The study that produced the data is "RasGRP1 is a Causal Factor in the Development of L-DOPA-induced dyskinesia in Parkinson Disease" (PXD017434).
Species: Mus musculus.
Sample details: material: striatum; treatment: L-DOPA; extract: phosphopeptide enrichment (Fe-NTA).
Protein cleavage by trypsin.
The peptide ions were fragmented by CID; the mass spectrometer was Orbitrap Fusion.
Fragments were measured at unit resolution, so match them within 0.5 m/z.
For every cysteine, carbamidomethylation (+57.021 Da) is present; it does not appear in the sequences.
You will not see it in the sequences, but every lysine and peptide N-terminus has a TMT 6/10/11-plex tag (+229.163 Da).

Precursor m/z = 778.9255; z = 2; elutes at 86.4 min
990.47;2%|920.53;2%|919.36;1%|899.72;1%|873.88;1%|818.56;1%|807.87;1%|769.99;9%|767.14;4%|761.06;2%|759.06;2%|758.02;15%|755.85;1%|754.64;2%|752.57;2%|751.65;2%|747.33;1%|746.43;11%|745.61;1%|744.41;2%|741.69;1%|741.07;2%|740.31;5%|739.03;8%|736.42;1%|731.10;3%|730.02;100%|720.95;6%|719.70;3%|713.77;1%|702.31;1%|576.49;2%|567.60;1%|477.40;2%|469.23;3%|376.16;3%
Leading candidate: GLS(ph)ATVTGGQK (0.98)
Modified residues: phosphorylation on S3 | Formula: C58[13C]8H116N15[15N]2O23P | Error: -0.8 ppm | Bond coverage: 2 of 10 | Protein match: Myelin proteolipid protein (Plp1, P60202) | Protein positions: 112-122 | Neutral mass: 1555.836 Da | Order not shown by the fragments: G1-T5, V6-Q10
Identified fragments: 376.16 (y1), 739.03 (b5), 469.23 (b3-H3PO4), 740.31 (b6-H3PO4), 730.02 (parent-H3PO4++), 769.99 (parent-H2O++)